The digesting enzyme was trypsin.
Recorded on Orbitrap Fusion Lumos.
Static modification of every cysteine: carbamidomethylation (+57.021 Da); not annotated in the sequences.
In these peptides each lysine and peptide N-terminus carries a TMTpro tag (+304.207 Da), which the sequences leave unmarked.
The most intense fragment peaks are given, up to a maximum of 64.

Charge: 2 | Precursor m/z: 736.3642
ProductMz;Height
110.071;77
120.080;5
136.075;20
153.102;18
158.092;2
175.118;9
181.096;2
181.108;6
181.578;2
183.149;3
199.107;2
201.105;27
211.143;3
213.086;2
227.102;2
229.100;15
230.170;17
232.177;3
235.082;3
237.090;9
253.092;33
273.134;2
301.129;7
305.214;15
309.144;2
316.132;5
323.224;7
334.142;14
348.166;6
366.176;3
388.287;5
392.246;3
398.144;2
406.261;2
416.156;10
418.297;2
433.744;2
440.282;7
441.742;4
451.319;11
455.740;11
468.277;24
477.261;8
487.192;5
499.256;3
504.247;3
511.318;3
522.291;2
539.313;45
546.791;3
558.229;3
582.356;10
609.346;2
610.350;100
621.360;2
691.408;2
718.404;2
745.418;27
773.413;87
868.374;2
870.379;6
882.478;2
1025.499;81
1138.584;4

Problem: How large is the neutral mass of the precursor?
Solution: 1470.714 Da, calculated as (m/z − 1.00728) × 2.

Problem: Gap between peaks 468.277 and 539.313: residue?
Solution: Delta = 71.036; match: alanine (A) (residue mass 71.037).

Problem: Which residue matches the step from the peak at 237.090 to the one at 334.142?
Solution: Between the peaks lies a gap of 97.052, matching proline (P), for which the residue mass is 97.053.

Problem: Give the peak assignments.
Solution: 110.071 H immonium, 136.075 Y immonium, 183.149 internal LP-28, 201.105 internal PM-28, 211.143 internal LP, 229.100 internal PM, 237.090 y2, 253.092 internal HD, 273.134 internal YH-28, 301.129 internal YH, 305.214 cleaved tag, 316.132 y3-18, 334.142 y3, 366.176 internal HDL, 416.156 internal YHD, 440.282 a1, 455.740 b5^2, 468.277 b1, 487.192 internal AYHD, 504.247 b6-18^2, 511.318 a2, 539.313 b2, 582.356 a3, 610.350 b3, 745.418 a4, 773.413 b4, 1025.499 b6, 1138.584 b7

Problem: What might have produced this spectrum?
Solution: YAAYHDLPMS - 99%

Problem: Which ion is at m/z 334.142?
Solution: The peak at m/z 334.142 belongs to y3, i.e. the last 3 residues (PMS), charge 1+.

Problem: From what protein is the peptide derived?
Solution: Deoxyribose-phosphate aldolase (Dera, Q91YP3), residues 309 to 318.